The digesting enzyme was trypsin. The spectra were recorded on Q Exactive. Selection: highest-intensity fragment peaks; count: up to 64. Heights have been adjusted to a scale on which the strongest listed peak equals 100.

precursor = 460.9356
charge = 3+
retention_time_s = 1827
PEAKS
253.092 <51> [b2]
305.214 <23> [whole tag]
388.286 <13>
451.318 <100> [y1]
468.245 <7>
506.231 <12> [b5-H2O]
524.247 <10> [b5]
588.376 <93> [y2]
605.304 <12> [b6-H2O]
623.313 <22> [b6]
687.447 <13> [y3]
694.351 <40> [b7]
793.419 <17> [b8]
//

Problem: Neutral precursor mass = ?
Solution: 1379.785 Da, the result of (m/z minus 1.00728) times 3.

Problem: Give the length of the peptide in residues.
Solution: The peptide has 10 residues.

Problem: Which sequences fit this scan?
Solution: HDGITVAVHK(+304.21) (99%)